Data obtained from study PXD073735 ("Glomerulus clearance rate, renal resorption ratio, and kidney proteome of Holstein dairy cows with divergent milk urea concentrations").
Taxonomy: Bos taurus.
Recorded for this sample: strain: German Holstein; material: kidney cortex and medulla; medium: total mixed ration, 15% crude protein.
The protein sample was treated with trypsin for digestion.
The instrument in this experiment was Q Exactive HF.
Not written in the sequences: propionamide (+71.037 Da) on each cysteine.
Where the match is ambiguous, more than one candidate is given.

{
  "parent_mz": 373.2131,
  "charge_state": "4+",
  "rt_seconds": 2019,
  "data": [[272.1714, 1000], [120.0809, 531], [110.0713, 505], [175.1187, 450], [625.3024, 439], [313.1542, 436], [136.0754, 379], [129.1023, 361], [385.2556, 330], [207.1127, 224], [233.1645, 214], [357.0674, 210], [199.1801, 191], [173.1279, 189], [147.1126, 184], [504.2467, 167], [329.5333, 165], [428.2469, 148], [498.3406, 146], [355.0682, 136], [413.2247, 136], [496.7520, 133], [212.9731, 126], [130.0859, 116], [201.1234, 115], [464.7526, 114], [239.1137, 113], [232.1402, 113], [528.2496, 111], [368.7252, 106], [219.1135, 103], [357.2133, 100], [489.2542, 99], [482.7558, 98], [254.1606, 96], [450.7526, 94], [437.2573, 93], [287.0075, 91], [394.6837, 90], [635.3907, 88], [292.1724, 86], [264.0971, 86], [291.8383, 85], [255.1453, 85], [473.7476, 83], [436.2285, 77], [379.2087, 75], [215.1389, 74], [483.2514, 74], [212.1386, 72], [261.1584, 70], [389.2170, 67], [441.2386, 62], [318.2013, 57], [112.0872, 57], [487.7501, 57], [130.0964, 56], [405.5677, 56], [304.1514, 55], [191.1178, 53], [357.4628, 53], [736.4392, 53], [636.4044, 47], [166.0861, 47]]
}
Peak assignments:
y2 272.1714
immonium H 110.0713
y1 175.1187
y3 385.2556
b4 504.2467
y8³⁺ 329.5333
y7-H2O²⁺ 428.2469
y4 498.3406
b8²⁺ 496.7520
y6²⁺ 368.7252
precursor-CH4SO⁴⁺ 357.2133
int IHTH 489.2542
y2-H2O 254.1606
y7²⁺ 437.2573
y5 635.3907
y7³⁺+i 292.1724
y7³⁺ 291.8383
y2-NH3 255.1453
b2-CH4SO 212.1386
b3 389.2170
y5²⁺ 318.2013
immonium R-NH3 112.0872
b8-H2O²⁺ 487.7501
y10³⁺ 405.5677
precursor-CH4SO⁴⁺+i 357.4628
y6 736.4392
Peptide call: M(+15.99)KIDIHTHILPR
Confidence: 99%
Alternatives: none close
Precursor error: -0.1 ppm; Matched intensity: 43%; Backbone bonds with an ion: 10 of 11; Organism: Bos taurus; Precursor neutral mass: 1488.823 Da; Residues the ladder does not order: M1-K2